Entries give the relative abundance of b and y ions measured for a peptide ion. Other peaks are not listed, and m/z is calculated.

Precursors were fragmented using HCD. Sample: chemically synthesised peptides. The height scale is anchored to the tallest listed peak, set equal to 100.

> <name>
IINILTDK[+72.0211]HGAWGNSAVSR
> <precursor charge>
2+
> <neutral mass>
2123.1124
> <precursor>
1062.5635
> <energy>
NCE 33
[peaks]
    175.119 <55> y1
    227.175 <20> b2
    262.151 <20> y2
    341.218 <100> b3
    454.302 <23> b4
    571.279 <11> y11++
    671.337 <23> y12++
    690.353 <28> y7
    779.374 <15> y14++
    835.916 <19> y15++
    876.432 <34> y8
    947.469 <18> y9
    949.479 <11> y17++
    1004.491 <83> y10
    1141.550 <65> y11
    1341.666 <49> y12
    1456.693 <27> y13
    1557.740 <60> y14
    1670.824 <30> y15

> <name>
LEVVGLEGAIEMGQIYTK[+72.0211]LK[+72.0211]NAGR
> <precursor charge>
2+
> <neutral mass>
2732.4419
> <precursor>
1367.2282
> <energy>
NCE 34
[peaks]
    175.119 <19> y1
    232.140 <17> y2
    243.134 <100> b2
    303.178 <22> y3
    342.202 <39> b3
    417.220 <26> y4
    617.337 <47> y5
    730.421 <24> y6
    930.537 <39> y7
    1031.584 <48> y8
    1194.648 <71> y9
    1307.732 <47> y10
    1435.790 <26> y11
    1492.812 <70> y12
    1623.852 <48> y13
    1752.895 <82> y14
    1994.038 <31> y17

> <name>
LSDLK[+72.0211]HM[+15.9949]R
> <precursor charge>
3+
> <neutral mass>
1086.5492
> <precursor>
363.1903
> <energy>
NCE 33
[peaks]
    175.119 <100> y1
    201.123 <44> b2
    230.110 <6> y3++
    316.150 <8> b3
    322.154 <21> y2
    330.168 <12> y4++
    386.710 <18> y5++
    429.234 <7> b4
    444.224 <4> y6++
    459.213 <57> y3
    487.740 <10> y7++
    659.329 <24> y4
    772.413 <10> y5

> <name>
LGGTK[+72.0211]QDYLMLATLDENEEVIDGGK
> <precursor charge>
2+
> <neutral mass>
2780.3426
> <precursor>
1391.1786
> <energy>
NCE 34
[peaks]
    171.113 <35> b2
    261.156 <100> y3
    329.182 <60> b4
    376.183 <54> y4
    489.267 <88> y5
    588.335 <35> y6
    935.447 <37> b8
    1489.702 <49> y14

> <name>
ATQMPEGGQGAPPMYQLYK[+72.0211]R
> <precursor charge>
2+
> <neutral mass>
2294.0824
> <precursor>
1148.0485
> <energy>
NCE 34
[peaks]
    173.092 <2> b2
    175.119 <8> y1
    301.151 <16> b3
    375.235 <6> y2
    432.191 <3> b4
    538.298 <7> y3
    651.382 <6> y4
    779.441 <5> y5
    932.457 <2> y16++
    942.504 <6> y6
    957.409 <2> b10
    1028.447 <2> b11
    1073.545 <2> y7
    1112.530 <1> y19++
    1170.598 <9> y8
    1267.650 <100> y9
    1338.688 <8> y10
    1395.709 <18> y11
    1523.767 <4> y12
    1580.789 <5> y13
    1637.810 <9> y14
    1766.853 <2> y15
    1863.906 <17> y16

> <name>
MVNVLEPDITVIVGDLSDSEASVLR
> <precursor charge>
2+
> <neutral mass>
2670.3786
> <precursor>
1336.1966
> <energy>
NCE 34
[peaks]
    175.119 <23> y1
    231.116 <23> b2
    345.159 <100> b3
    444.228 <46> b4
    761.415 <61> y7
    963.474 <17> y9
    1076.558 <59> y10
    1248.607 <70> y12
    1347.675 <53> y13
    1460.759 <52> y14
    1559.828 <16> y15
    1660.875 <20> y16
    1773.959 <19> y17
    1986.039 <54> y19

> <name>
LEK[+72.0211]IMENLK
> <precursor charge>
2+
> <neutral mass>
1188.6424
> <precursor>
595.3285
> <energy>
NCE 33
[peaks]
    147.113 <69> y1
    243.134 <39> b2
    260.197 <15> y2
    374.240 <29> y3
    443.250 <55> b3
    474.265 <10> y7++
    503.282 <33> y4
    634.323 <100> y5
    747.407 <83> y6
    947.523 <62> y7
    1076.566 <23> y8

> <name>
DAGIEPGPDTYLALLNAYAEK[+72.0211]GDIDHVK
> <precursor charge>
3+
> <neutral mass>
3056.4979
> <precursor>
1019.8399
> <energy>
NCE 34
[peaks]
    147.113 <3> y1
    187.071 <32> b2
    244.093 <100> b3
    246.181 <3> y2
    357.177 <29> b4
    383.240 <19> y3
    486.219 <13> b5
    492.261 <2> y8++
    498.267 <12> y4
    592.301 <2> y10++
    611.351 <14> y5
    673.833 <2> y11++
    709.352 <2> y12++
    783.400 <29> y7
    983.516 <22> y8
    1112.558 <14> y9
    1116.484 <2> b11
    1166.571 <3> b22++
    1183.595 <36> y10
    1209.613 <3> y21++
    1286.650 <14> y23++
    1300.606 <3> b13
    1346.659 <22> y11
    1417.696 <18> y12
    1531.739 <30> y13
    1644.823 <17> y14
    1757.907 <12> y15
    1828.944 <11> y16
    1942.028 <4> y17

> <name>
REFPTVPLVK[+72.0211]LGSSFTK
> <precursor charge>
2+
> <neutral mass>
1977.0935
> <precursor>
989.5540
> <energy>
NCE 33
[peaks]
    147.113 <26> y1
    248.160 <57> y2
    286.151 <11> b2
    395.229 <25> y3
    433.219 <16> b3
    470.766 <5> b8++
    482.261 <28> y4
    520.300 <6> b9++
    569.293 <15> y5
    620.358 <19> b10++
    626.314 <53> y6
    631.320 <15> b5
    705.411 <3> b12++
    730.388 <100> b6
    739.398 <36> y7
    939.515 <33> y8
    940.525 <51> b8
    1038.583 <10> y9
    1039.594 <81> b9
    1151.667 <4> y10
    1239.710 <51> b10
    1248.720 <52> y11
    1347.788 <5> y12
    1352.794 <28> b11
    1409.815 <21> b12
    1496.847 <10> b13
    1545.889 <6> y14
    1583.879 <17> b14
    1730.948 <11> b15
    1831.995 <4> b16

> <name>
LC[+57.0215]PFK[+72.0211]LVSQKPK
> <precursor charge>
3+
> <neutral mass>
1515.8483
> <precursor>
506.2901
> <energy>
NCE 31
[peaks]
    147.113 <23> y1
    244.166 <40> y2
    294.179 <8> y5++
    371.175 <6> b3
    372.261 <9> y3
    400.255 <5> y7++
    500.313 <14> y8++
    500.319 <14> y4
    518.243 <15> b4
    573.848 <13> y9++
    587.351 <37> y5
    622.374 <100> y10++
    686.420 <26> y6
    718.359 <1> b5
    799.504 <23> y7
    930.512 <1> b7
    999.620 <13> y8
    1017.544 <1> b8
    1146.688 <5> y9